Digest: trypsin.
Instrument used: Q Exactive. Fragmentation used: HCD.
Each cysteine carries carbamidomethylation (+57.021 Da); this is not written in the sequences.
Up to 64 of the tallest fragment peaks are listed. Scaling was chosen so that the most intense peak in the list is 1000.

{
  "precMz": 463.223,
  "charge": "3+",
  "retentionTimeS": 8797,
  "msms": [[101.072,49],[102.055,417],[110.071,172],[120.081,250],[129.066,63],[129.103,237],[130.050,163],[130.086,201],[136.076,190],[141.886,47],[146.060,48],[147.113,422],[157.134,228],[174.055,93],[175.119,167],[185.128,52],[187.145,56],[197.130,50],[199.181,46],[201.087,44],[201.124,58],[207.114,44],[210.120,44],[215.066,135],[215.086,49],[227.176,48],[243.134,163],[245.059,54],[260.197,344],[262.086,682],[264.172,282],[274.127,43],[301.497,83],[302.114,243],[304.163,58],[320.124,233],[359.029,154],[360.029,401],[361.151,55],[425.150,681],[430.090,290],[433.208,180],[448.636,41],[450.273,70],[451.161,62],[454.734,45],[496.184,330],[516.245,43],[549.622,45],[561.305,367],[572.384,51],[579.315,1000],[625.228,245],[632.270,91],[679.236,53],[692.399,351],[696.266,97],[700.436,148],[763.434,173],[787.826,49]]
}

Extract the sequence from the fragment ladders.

Given a precursor m/z of 463.223 and a charge of 3+, the neutral mass equals 1386.647 Da.

Reading from the C-terminal end, the y series starts at water plus a proton (19.018):
y1 147.113: +128.095 = K
y2 260.197: +113.084 = L/I
y3 450.273: +190.076 = W(+3.99)
y4 579.315: +129.042 = E
y5 692.399: +113.084 = L/I
y6 763.434: +71.035 = A
Last y -> MH+ (whole peptide): 624.22 = a gap, not read here

b ions, from the N-terminus, starting at a proton (1.007):
b2 262.086: +261.079 = a gap (could be C(+57.02) + T, or M(+15.99) + N, in either order)
b3 425.150: +163.064 = Y
b4 496.184: +71.034 = A
b5 625.228: +129.044 = E
b6 696.266: +71.038 = A

What the steps support is <gap 261.079>YAEALEW[Trp->Kynurenin]LK; they leave the rest open. Any L could be I.

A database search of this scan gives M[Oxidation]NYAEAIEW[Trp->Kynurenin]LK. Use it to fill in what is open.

261.079 Da is M[Oxidation]N, whose residues add up to 261.078.
Calculated mass 1386.649 Da; observed 1386.647 Da.

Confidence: very likely, 90%
Fragment assignments: y1+ (147.113), y2+ (260.197), y3+ (450.273), y4+ (579.315), y5+ (692.399), y6+ (763.434), b2+ (262.086), b3+ (425.150), b4+ (496.184), b5+ (625.228), b6+ (696.266), y1-H2O+ (129.103), y1-NH3+ (130.086), y4-H2O+ (561.305), b2-NH3+ (245.059), b3-CH4SO+ (361.151), b6-CH4SO+ (632.270), b6-NH3+ (679.236), internal AI-CO (157.134), internal AI (185.128), internal AE (201.087), internal IE (243.134), internal EW[Trp->Kynurenin]-H2O (302.114), internal EW[Trp->Kynurenin] (320.124), internal IEW[Trp->Kynurenin] (433.208), E immonium (102.055), Y immonium (136.076)